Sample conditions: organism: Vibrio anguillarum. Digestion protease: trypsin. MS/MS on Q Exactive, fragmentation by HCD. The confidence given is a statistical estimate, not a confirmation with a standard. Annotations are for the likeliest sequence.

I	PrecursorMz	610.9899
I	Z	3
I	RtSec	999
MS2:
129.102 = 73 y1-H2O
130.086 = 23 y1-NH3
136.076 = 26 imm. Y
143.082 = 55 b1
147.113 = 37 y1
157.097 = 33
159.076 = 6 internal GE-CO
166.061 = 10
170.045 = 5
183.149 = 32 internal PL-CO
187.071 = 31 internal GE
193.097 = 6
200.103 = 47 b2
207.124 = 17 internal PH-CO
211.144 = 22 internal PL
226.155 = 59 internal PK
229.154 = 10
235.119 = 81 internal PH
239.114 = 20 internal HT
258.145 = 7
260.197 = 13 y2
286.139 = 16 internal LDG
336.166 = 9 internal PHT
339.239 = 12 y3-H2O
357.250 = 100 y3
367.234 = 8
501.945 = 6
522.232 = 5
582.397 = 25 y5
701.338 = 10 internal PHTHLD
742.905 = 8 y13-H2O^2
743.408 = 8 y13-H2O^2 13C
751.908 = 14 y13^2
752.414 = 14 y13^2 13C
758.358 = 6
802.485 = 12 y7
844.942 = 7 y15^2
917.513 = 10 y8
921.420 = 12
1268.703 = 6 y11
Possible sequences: {"(carb)-VGEPHTHLDGYPKPLK": "85%"}
Formula: C83H127N23O24; Error: +3.0 ppm; Backbone bonds with an ion: 10 of 15; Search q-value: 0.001; Neutral mass: 1829.948 Da